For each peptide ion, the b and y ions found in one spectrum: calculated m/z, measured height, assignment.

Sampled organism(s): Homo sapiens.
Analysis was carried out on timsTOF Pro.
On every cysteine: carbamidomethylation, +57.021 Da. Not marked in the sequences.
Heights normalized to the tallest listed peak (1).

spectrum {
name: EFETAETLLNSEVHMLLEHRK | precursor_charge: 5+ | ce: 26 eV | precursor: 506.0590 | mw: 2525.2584
# mz,intensity,Ion
440.273,0.57,y3+
463.766,0.59,y7++
532.295,0.71,y8++
569.315,0.43,y4+
581.829,0.78,y9++
646.351,1.00,y10++
689.867,0.80,y11++
746.888,0.84,y12++
803.430,0.62,y13++
926.524,0.33,y7+
1063.583,0.48,y8+
}

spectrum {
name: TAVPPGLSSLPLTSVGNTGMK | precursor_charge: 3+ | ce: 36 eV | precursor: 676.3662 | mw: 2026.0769
# mz,intensity,Ion
272.160,0.29,b3+
278.153,0.26,y2+
335.175,0.80,y3+
397.197,0.29,y8++
436.222,0.49,y4+
447.721,0.58,y9++
466.266,0.44,b5+
504.263,1.00,y10++
523.287,0.10,b6+
550.265,0.44,y5+
552.790,0.28,y11++
607.287,0.94,y6+
636.372,0.11,b7+
706.355,0.34,y7+
723.404,0.42,b8+
793.387,0.57,y8+
810.436,0.45,b9+
829.943,0.38,y17++
878.469,0.51,y18++
894.435,0.56,y9+
923.520,0.23,b10+
1007.519,0.24,y10+
1104.572,0.58,y11+
1391.720,0.25,y14+
}

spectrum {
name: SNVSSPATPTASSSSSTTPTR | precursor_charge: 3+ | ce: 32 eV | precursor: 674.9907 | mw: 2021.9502
# mz,intensity,Ion
301.151,0.63,b3+
373.219,0.64,y3+
474.267,0.46,y4+
640.310,0.90,y13++
662.347,0.52,y6+
726.352,0.48,y15++
744.352,0.43,b8+
818.395,0.18,y17++
836.411,0.65,y8+
923.443,1.00,y9+
1010.475,0.32,y10+
1081.512,0.50,y11+
1279.612,0.62,y13+
}

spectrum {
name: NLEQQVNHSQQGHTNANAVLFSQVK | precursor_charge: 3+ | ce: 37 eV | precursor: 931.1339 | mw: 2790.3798
# mz,intensity,Ion
246.181,0.68,y2+
613.294,0.27,b5+
712.362,0.83,b6+
721.424,0.57,y6+
743.394,0.26,y14++
750.851,0.76,b13++
801.374,0.06,b14++
820.493,0.31,y7+
871.453,0.41,y16++
914.969,0.76,y17++
950.936,1.00,b17++
963.464,0.52,b8+
983.498,0.35,y18++
986.454,0.39,b18++
1005.573,0.41,y9+
1040.520,0.45,y19++
1166.065,0.29,b21++
1190.653,0.33,y11+
1209.581,0.78,b22++
1218.112,0.47,y22++
}

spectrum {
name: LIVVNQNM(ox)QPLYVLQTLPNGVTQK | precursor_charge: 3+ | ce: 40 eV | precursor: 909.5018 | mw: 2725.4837
# mz,intensity,Ion
227.175,0.39,b2+
326.244,0.55,b3+
376.219,0.52,y3+
425.312,0.55,b4+
475.287,0.55,y4+
532.309,0.32,y5+
539.355,0.52,b5+
543.301,0.35,y10++
599.843,0.39,y11++
646.352,0.50,y6+
667.414,0.55,b6+
743.405,1.00,y7+
781.457,0.68,b7+
856.489,0.74,y8+
928.492,0.40,b8+
957.536,0.34,y9+
1056.551,0.34,b9+
1085.595,0.34,y10+
1094.575,0.07,y19++
1198.679,0.44,y11+
1250.665,0.22,y22++
1266.688,0.26,b11+
1528.819,0.15,b13+
}

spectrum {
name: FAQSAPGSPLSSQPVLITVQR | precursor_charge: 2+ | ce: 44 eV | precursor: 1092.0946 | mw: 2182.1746
# mz,intensity,Ion
347.171,0.33,b3+
402.246,0.55,y3+
434.203,0.85,b4+
503.294,1.00,y4+
505.241,0.67,b5+
616.378,0.38,y5+
659.315,0.88,b7+
729.462,0.48,y6+
746.347,0.45,b8+
843.400,0.39,b9+
925.583,0.67,y8+
956.484,0.45,b10+
1053.641,0.20,y9+
1130.548,0.18,b12+
1227.706,0.22,y11+
1258.606,0.42,b13+
1437.842,0.32,y13+
1678.949,0.41,y16+
}

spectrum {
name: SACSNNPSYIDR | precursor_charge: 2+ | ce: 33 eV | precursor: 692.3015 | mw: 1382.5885
# mz,intensity,Ion
290.146,0.33,y2+
319.107,0.25,b3+
403.230,0.18,y3+
406.139,0.30,b4+
520.182,0.17,b5+
566.293,0.45,y4+
634.225,0.13,b6+
653.325,0.28,y5+
731.278,0.20,b7+
750.378,1.00,y6+
864.421,0.30,y7+
978.464,0.09,y8+
1065.496,0.04,y9+
}

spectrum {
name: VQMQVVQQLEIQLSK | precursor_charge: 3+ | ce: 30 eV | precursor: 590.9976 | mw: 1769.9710
# mz,intensity,Ion
234.145,0.73,y2+
359.175,0.90,b3+
475.287,0.38,y4+
487.233,1.00,b4+
586.302,0.98,b5+
588.372,0.52,y5+
685.370,0.43,b6+
717.414,0.49,y6+
958.557,0.37,y8+
1086.615,0.59,y9+
}

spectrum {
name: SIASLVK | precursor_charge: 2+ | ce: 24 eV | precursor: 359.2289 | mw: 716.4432
# mz,intensity,Ion
246.181,0.47,y2+
272.160,1.00,b3+
359.265,0.66,y3+
446.297,0.61,y4+
517.334,0.96,y5+
}

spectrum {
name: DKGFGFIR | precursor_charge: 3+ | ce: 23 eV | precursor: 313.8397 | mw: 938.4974
# mz,intensity,Ion
253.124,0.51,b5++
288.203,0.72,y2+
301.151,1.00,b3+
435.271,0.45,y3+
492.293,0.46,y4+
639.361,0.20,y5+
}

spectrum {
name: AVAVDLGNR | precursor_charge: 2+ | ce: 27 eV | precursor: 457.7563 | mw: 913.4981
# mz,intensity,Ion
242.150,0.32,b3+
346.183,0.28,y3+
456.245,0.46,b5+
459.267,0.98,y4+
574.294,0.82,y5+
673.363,0.29,y6+
744.400,1.00,y7+
}